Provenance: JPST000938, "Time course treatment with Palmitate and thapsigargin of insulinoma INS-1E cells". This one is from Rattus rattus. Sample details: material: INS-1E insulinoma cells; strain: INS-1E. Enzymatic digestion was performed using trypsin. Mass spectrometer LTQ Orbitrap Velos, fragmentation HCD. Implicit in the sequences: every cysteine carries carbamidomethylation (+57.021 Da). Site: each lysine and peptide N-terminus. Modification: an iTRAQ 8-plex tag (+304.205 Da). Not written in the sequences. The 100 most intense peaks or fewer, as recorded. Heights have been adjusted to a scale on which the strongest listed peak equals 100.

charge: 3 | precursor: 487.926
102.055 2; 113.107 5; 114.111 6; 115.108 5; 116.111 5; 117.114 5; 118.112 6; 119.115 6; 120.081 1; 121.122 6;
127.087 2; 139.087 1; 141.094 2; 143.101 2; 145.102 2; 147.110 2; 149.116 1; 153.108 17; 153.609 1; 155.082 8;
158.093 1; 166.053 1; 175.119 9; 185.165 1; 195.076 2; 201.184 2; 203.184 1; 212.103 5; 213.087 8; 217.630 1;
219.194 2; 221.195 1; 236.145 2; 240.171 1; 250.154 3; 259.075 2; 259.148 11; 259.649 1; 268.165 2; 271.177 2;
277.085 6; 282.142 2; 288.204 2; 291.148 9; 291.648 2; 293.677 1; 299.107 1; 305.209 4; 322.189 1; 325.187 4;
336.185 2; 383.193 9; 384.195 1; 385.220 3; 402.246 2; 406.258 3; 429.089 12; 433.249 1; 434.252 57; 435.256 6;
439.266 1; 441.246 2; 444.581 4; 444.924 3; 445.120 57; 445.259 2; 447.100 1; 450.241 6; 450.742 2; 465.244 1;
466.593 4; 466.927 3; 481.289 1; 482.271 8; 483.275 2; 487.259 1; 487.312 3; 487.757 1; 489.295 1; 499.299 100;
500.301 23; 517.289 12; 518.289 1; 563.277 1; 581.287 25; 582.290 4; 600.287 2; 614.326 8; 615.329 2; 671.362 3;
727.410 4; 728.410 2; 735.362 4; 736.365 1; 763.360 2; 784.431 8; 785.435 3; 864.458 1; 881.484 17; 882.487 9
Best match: EM[+15.9949]PGLDPNLR
Estimated confidence: 0.99
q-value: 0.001
Protein: S1 RNA-binding domain-containing protein 1 (Srbd1, D4A9B0)
Location: 640-649
Residues the ladder does not order: none
Fragment ions:
175.119 y1
288.204 y2
402.246 y3
499.299 y4
250.154 y4(2+)
614.326 y5
727.410 y6
784.431 y7
881.484 y8
441.246 y8(2+)
434.252 b1
581.287 b2
735.362 b4
158.093 y1-17
271.177 y2-17
385.220 y3-17
481.289 y4-18
482.271 y4-17
864.458 y8-17
517.289 b2-64
563.277 b2-18
671.362 b4-64
406.258 a1
466.593 p-64(3+)
127.087 internal-PG-28
155.082 internal-PG
212.103 internal-PN
213.087 internal-DP
268.165 internal-PGL
325.187 internal-PNL
383.193 internal-PGLD
102.055 imm. E
305.209 intact tag
113.107 reporter
114.111 reporter
115.108 reporter
116.111 reporter
117.114 reporter
118.112 reporter
119.115 reporter
121.122 reporter
384.195 internal-PGLD M+1
435.256 b1 M+1
466.927 p-64(3+) M+1
483.275 y4-17 M+1
500.301 y4 M+1
518.289 b2-64 M+1
582.290 b2 M+1
615.329 y5 M+1
728.410 y6 M+1
736.365 b4 M+1
785.435 y7 M+1
882.487 y8 M+1